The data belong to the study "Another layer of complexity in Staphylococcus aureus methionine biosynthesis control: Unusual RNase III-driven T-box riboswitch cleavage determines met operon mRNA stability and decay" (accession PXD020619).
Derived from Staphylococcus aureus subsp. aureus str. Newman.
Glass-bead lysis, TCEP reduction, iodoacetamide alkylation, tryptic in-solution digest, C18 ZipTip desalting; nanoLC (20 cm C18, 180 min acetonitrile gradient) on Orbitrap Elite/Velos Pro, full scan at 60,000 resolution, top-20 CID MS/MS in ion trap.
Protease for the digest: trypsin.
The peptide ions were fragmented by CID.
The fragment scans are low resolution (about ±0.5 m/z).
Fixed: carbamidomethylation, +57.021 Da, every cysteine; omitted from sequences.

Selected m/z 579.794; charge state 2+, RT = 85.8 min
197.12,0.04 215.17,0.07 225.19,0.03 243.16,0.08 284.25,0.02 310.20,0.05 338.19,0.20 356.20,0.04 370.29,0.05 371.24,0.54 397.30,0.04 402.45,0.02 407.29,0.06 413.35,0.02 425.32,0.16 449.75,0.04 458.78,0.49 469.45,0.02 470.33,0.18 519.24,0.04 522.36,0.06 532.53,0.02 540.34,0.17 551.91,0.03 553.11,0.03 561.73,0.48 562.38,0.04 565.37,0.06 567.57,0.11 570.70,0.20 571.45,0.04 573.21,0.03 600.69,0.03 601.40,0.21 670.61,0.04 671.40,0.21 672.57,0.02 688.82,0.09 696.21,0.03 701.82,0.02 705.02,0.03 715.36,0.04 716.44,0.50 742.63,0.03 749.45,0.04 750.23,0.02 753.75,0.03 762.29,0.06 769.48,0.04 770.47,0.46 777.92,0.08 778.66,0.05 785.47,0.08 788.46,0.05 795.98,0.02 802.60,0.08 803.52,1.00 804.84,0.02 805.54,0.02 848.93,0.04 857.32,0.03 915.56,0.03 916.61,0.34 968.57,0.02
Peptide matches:
1) ELLSDMVSEK(+8.01) 99%
Mods: a heavy SILAC label on K10
Calculated mass: 1157.5729 Da
Bonds covered: 7 of 9
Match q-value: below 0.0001
From protein: Cell division protein FtsA (ftsA, P63764)
Location: 334-343
Protein's organism: Staphylococcus aureus
Measured neutral mass: 1157.573 Da
Fragment annotation: 284.25: y2, 371.24: y3, 470.33: y4, 601.40: y5, 716.44: y6, 803.52: y7, 916.61: y8, 458.78: y8 2+, 243.16: b2, 356.20: b3, 788.46: b7, 785.47: y7-H2O, 225.19: b2-H2O, 338.19: b3-H2O, 425.32: b4-H2O, 540.34: b5-H2O, 671.40: b6-H2O, 770.47: b7-H2O, 215.17: a2, 570.70: precursor-H2O 2+, 672.57: b6-H2O isotope